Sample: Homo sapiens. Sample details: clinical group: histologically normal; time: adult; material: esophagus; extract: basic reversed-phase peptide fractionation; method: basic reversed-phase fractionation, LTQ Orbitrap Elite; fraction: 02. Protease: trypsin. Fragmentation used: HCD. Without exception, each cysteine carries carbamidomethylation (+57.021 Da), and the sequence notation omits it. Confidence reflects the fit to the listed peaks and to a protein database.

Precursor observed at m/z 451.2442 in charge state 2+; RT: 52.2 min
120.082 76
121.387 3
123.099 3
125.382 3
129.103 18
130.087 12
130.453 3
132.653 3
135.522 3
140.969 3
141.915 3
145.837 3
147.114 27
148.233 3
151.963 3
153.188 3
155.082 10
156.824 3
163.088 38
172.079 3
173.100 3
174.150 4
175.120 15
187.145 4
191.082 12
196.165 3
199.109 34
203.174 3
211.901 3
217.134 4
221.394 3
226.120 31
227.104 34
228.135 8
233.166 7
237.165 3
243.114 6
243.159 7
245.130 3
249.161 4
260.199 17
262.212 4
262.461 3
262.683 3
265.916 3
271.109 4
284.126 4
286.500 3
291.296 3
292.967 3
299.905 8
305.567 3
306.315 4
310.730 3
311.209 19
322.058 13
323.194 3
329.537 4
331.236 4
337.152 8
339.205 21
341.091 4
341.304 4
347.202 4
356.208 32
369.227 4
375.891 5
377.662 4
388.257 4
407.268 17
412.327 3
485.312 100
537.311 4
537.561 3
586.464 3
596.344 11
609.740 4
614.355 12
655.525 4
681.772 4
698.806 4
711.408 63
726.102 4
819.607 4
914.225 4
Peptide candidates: {"[+43.0058]-FPEPGAIK": "99%"}
Modifications: carbamylation on the N-terminus | Calculated monoisotopic mass: 900.4705 Da | Error: +3.7 ppm | Explained intensity: 67% | Taxon: Homo sapiens | Measured neutral mass: 900.474 Da | Residues the ladder does not order: none
What each peak is:
120.082 immonium F
129.103 y1-H2O
130.087 y1-NH3
147.114 y1
155.082 internal-PG
163.088 a1
191.082 b1
199.109 internal-PE-CO
226.120 internal-PGA
227.104 internal-PE
243.159 y5++
260.199 y2
284.126 internal-EPG
331.236 y3
339.205 internal-PGAI
347.202 y7-H2O++
356.208 y7++
388.257 y4
485.312 y5
596.344 y6-H2O
614.355 y6
711.408 y7